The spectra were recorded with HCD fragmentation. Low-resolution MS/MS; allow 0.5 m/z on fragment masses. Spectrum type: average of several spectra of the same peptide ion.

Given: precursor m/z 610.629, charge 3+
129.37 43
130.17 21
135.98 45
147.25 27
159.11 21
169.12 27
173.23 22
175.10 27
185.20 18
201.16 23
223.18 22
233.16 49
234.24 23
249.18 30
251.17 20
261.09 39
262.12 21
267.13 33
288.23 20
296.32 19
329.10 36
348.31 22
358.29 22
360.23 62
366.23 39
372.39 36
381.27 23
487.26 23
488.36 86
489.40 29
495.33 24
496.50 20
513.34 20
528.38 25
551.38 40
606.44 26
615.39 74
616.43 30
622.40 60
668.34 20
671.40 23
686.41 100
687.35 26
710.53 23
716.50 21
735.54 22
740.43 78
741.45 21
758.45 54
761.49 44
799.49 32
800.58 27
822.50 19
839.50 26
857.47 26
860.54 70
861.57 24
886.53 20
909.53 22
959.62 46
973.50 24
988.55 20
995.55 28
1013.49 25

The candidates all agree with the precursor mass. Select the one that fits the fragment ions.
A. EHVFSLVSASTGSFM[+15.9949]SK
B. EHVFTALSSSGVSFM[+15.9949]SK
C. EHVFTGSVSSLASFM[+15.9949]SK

C fits best. Match counts for b and y ions: 9 for A, 8 for B and 16 for C.

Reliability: 99%
Peak identities: y1 at 147.25, y2 at 234.24, b2-H2O at 249.18, b2 at 267.13, b3-H2O at 348.31, b3 at 366.23, y3 at 381.27, y9(2+) at 487.26, b4-H2O at 495.33, b4 at 513.34, y4 at 528.38, y5 at 615.39, y5 M+1 at 616.43, y6-H2O at 668.34, b6 at 671.40, y6 at 686.41, y6 M+1 at 687.35, b14-H2O(2+) at 716.50, b7-H2O at 740.43, b7-H2O M+1 at 741.45, b7 at 758.45, y7 at 799.49, b8-H2O at 839.50, b8 at 857.47, y8 at 886.53, y9 at 973.50